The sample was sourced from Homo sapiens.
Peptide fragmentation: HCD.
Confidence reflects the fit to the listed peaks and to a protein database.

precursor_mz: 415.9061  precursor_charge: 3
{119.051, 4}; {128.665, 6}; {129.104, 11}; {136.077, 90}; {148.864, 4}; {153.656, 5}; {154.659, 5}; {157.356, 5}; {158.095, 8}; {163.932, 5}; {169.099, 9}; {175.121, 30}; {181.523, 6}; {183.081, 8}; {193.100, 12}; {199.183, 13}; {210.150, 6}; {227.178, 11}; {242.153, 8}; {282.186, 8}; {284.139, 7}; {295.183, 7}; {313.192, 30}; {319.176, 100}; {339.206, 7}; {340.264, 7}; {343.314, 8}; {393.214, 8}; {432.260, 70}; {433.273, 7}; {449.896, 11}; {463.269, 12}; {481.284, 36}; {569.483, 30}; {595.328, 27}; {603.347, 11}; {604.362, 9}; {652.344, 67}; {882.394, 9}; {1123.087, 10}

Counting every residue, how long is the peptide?
12 residues.

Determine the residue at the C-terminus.
It is arginine (R).

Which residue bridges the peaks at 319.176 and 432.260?
Between the peaks lies a gap of 113.084, matching leucine or isoleucine (L/I), for which the residue mass is 113.084.

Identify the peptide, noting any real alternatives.
QLAPALGYLGSR [almost certain, 99%]

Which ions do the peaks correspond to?
- y(3)+, 319.176
- Y immonium, 136.077
- y(4)+, 432.260
- y(6)+, 652.344
- b(5)+, 481.284
- b(3)+, 313.192
- y(1)+, 175.121
- y(5)+, 595.328
- b(5)-H2O+, 463.269
- internal-AP, 169.099
- y(1)-NH3+, 158.095
- b(4)-NH3+, 393.214
- internal-LAP, 282.186
- b(2)+, 242.153
- b(3)-H2O+, 295.183
- internal-PALG, 339.206

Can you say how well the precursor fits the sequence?
Expected m/z 415.9032; deviation +7.0 ppm.

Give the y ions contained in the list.
y1, y3, y4, y5 and y6.

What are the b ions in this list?
b2, b3 and b5.

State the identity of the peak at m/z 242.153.
What appears at m/z 242.153 is b(2)+, namely the first 2 residues (QL), charge 1+.